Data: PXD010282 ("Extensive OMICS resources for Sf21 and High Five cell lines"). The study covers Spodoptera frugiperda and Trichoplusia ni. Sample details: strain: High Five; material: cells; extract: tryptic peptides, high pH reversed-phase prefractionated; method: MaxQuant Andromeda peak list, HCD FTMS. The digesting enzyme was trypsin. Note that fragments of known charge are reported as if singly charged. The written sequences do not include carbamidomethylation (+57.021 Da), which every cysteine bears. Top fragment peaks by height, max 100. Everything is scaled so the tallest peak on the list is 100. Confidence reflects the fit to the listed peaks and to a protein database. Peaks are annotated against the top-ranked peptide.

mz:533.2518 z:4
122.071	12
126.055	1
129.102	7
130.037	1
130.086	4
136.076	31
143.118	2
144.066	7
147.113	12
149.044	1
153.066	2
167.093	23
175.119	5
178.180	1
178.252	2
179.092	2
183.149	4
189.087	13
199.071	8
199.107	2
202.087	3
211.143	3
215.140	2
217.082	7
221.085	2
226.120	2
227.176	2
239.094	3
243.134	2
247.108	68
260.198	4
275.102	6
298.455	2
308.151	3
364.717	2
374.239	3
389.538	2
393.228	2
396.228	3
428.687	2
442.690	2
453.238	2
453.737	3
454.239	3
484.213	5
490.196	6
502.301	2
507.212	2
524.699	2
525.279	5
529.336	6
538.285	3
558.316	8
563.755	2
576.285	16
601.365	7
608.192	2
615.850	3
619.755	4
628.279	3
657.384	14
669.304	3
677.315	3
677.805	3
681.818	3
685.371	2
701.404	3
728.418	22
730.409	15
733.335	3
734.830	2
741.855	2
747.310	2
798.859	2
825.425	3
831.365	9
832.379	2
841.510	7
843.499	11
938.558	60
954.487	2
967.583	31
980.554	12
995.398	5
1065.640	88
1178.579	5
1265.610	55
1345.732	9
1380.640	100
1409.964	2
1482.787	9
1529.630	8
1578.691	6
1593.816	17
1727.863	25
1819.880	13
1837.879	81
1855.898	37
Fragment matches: 147.113 (y1), 260.198 (y2), 374.239 (y3), 502.301 (y4), 601.365 (y5), 730.409 (y6), 843.499 (y7), 980.554 (y8), 615.850 (y10(2+)), 1345.732 (y11), 1482.787 (y12), 576.285 (y14(3+)), 1855.898 (y15), 275.102 (b2), 1529.630 (b12), 129.102 (y1-H2O), 130.086 (y1-NH3), 1593.816 (y13-H2O), 1837.879 (y15-H2O), 247.108 (a2), 136.076 (immonium Y)
Interpretation: (pyro)-QYEDEHDHLHLEVQNIK
How sure: confident
Competing matches: n/a
PTMs: cyclisation to pyroglutamate on the N-terminus; Elemental formula: C93H136N26O32; Calculated monoisotopic mass: 2128.9814 Da; Precursor mass error: -1.5 ppm; Bonds covered: 13 of 16; Protein's organism: Trichoplusia ni; Observed mass: 2128.978 Da